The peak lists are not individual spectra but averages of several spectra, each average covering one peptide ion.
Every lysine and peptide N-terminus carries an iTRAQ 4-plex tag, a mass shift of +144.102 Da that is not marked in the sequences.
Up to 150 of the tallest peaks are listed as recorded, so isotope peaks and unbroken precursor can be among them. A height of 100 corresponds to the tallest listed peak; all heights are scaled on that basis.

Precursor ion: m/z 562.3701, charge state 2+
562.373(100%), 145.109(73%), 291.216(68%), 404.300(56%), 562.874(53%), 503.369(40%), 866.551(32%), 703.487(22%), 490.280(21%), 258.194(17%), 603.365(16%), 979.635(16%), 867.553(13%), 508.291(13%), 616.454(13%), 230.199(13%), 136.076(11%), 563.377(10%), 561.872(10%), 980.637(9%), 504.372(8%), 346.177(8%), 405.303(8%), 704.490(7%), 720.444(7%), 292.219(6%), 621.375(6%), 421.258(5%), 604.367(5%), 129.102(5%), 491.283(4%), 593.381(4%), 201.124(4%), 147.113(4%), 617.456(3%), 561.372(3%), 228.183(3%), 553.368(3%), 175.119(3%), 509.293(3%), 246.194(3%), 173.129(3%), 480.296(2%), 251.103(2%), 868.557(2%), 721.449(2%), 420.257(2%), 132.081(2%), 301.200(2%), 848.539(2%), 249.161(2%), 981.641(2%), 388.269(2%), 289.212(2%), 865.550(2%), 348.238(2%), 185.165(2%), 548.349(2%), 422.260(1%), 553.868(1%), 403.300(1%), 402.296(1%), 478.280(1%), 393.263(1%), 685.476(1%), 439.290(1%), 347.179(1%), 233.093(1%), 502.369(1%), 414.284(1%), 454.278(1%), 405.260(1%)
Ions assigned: 136.076 [immonium Y] | 145.109 [whole tag] | 173.129 [internal SI-CO] | 201.124 [internal SI] | 230.199 [a1] | 233.093 [internal YS-H2O] | 251.103 [internal YS] | 258.194 [b1] | 291.216 [y1] | 292.219 [y1 M+1] | 393.263 [a2] | 404.300 [y2] | 405.303 [y2 M+1] | 421.258 [b2] | 422.260 [b2 M+1] | 480.296 [a3] | 490.280 [b3-H2O] | 491.283 [b3-H2O M+1] | 503.369 [y3] | 504.372 [y3 M+1] | 508.291 [b3] | 509.293 [b3 M+1] | 553.368 [precursor-H2O²⁺] | 553.868 [precursor-H2O²⁺ M+1] | 562.373 [precursor²⁺] | 562.874 [precursor²⁺ M+1] | 563.377 [precursor²⁺ M+2] | 593.381 [a4] | 603.365 [b4-H2O] | 604.367 [b4-H2O M+1] | 616.454 [y4] | 617.456 [y4 M+1] | 621.375 [b4] | 685.476 [y5-H2O] | 703.487 [y5] | 704.490 [y5 M+1] | 720.444 [b5] | 721.449 [b5 M+1] | 848.539 [y6-H2O] | 866.551 [y6] | 867.553 [y6 M+1] | 868.557 [y6 M+2]
Best candidate: IYSIVLK (prob. 0.99)
Chemical formula: C49[13C]6H94N10[15N]2O12; Cleavages seen: 6 of 6; Stretches of unproven order: none

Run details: The origin of the sample is Plasmodium falciparum. Fragmentation used: HCD.